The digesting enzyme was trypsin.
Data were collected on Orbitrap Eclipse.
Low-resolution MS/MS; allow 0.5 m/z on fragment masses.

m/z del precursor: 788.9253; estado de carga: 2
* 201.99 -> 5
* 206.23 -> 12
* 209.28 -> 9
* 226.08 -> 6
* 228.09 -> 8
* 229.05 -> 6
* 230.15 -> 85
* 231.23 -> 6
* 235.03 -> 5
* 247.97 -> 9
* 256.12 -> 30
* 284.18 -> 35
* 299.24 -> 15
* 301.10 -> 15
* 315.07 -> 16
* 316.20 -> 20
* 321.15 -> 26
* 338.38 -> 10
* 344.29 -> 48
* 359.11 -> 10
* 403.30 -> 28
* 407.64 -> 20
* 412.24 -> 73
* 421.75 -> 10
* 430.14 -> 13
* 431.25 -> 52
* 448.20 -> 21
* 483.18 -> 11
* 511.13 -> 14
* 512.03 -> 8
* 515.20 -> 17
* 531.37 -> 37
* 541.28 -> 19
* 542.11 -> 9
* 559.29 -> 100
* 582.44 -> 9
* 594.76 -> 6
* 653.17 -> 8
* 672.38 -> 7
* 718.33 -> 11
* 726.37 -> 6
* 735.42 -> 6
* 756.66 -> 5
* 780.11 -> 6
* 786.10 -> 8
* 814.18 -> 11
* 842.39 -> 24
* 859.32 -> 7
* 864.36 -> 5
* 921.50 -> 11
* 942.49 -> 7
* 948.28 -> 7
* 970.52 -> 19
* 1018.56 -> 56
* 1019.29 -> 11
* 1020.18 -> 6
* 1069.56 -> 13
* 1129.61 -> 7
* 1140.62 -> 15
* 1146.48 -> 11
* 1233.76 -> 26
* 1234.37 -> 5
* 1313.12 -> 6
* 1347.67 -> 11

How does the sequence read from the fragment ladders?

Precursor (2+) at m/z 788.9253: neutral mass 1575.836 Da.

Reading the y ions from the C-terminus, with water plus a proton (19.018) as the start:
y2 338.38: +319.36 = a gap that may be R + Y (this step gives no order)
y? 735.42: +397.04 = a gap (residues unknown)
y? 921.50: +186.08 = W
y? 1018.56: +97.06 = P
y? 1146.48: +127.92 = Q
y? 1233.76: +87.28 = S
Subtracting the last y ion from MH+: 343.08 = N with the terminal +229.16

b ladder, read from the N-terminal end, beginning with a proton (1.007):
b1 344.29: +343.28 = N with the terminal +229.16
b2 431.25: +86.96 = S
b3 559.29: +128.04 = Q
b5 842.39: +283.10 = a gap that may be P + W (this step gives no order)
b6 970.52: +128.13 = Q
b7 1069.56: +99.04 = V
b8 1140.62: +71.06 = A
Last b -> MH+ - H2O (whole peptide): 418.21 = a gap (residues unknown)

Given the precursor mass, the b ion at 1140.62 and the y ion at 338.38 break bonds that are 98.85 apart: V

Partial sequence: [+229.1629]-NSQPWQVAV<gap 319.36>.

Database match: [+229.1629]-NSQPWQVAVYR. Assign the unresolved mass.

319.36 Da is YR, whose residues add up to 319.164.
The whole peptide comes to 1575.836 Da, against 1575.836 measured.

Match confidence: 0.99
Peak annotations: 316.20 [a1]; 321.15 [y2-NH3]; 338.38 [y2]; 344.29 [b1]; 403.30 [a2]; 431.25 [b2]; 531.37 [a3]; 541.28 [b3-H2O]; 542.11 [b3-H2O 13C]; 559.29 [b3]; 718.33 [y6-NH3]; 735.42 [y6]; 780.11 [precursor-H2O++]; 842.39 [b5]; 921.50 [y7]; 942.49 [a6]; 970.52 [b6]; 1018.56 [y8]; 1069.56 [b7]; 1129.61 [y9-NH3]; 1140.62 [b8]; 1146.48 [y9]; 1233.76 [y10]